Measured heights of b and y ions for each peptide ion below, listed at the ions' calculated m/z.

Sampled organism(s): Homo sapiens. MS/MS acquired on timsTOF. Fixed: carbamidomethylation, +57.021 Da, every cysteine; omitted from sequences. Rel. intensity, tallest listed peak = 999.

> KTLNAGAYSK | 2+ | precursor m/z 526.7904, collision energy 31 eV
230.15 60 b2
234.14 130 y2
343.23 59 b3
397.21 294 y3
457.28 74 b4
468.25 240 y4
525.27 303 y5
528.31 36 b5
585.34 57 b6
596.30 439 y6
656.37 242 b7
710.35 668 y7
819.44 231 b8
823.43 921 y8
906.47 236 b9
924.48 999 y9

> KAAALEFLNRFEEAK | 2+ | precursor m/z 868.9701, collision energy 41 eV
455.30 397 b5
731.41 525 b7
844.49 551 b8
893.45 999 y7
1153.60 538 y9
1282.64 563 y10

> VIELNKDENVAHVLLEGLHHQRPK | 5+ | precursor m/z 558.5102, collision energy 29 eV
400.27 616 y3
528.33 405 y4
551.30 866 y9²⁺
607.84 472 y10²⁺
664.38 999 y11²⁺
665.38 500 y5
713.92 461 y12²⁺
731.39 416 b13²⁺
782.45 511 y13²⁺
802.44 255 y6
817.97 283 y14²⁺
844.47 533 b15²⁺
972.55 244 y8
1214.68 161 y10

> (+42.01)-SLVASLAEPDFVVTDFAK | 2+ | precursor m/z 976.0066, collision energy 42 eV
243.13 495 b2
342.20 659 b3
413.24 791 b4
500.27 513 b5
581.29 742 y5
613.36 844 b6
680.36 557 y6
684.39 999 b7
779.43 416 y7
813.44 473 b8
910.49 331 b9
926.50 199 y8
1138.58 429 y10
1267.62 345 y11
1271.65 172 b12
1338.66 420 y12
1451.74 314 y13
1538.77 212 y14
1609.81 177 y15

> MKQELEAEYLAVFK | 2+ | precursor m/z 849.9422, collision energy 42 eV
260.14 652 b2
294.18 312 y2
388.20 595 b3
393.25 786 y3
464.29 701 y4
517.24 999 b4
577.37 559 y5
630.33 581 b5
740.43 354 y6
759.37 298 b6
830.41 701 b7
869.48 439 y7
940.51 680 y8
959.45 539 b8
1069.56 524 y9
1122.51 354 b9
1182.64 283 y10
1235.60 411 b10
1306.63 432 b11
1311.68 305 y11
1439.74 517 y12

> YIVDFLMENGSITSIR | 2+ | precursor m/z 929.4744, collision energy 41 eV
277.15 587 b2
288.20 732 y2
375.24 320 y3
376.22 118 b3
476.28 412 y4
491.25 999 b4
589.37 275 y5
638.32 278 b5
676.40 412 y6
733.42 511 y7
751.40 759 b6
847.46 389 y8
882.44 336 b7
976.51 591 y9
1011.49 210 b8
1107.55 175 y10
1125.53 233 b9
1182.55 282 b10
1220.63 248 y11
1269.58 160 b11
1367.70 126 y12
1382.67 133 b12
1482.73 103 y13
1483.71 141 b13
1581.79 172 y14

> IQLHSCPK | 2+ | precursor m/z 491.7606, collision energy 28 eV
242.15 517 b2
244.17 499 y2
355.23 128 b3
404.20 348 y3
491.23 654 y4
492.29 275 b4
579.32 232 b5
628.29 999 y5
739.36 246 b6
741.37 776 y6
836.41 174 b7
869.43 279 y7

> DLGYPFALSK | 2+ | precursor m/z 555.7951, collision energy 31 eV
229.12 210 b2
234.14 167 y2
286.14 102 b3
347.23 88 y3
418.27 266 y4
449.20 140 b4
565.33 155 y5
662.39 999 y6
825.45 159 y7
882.47 376 y8

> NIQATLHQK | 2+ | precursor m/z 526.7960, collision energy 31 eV
228.13 322 b2
275.17 181 y2
356.19 551 b3
412.23 660 y3
427.23 349 b4
525.31 188 y4
528.28 404 b5
626.36 366 y5
641.36 185 b6
697.40 999 y6
778.42 212 b7
825.46 869 y7
906.48 137 b8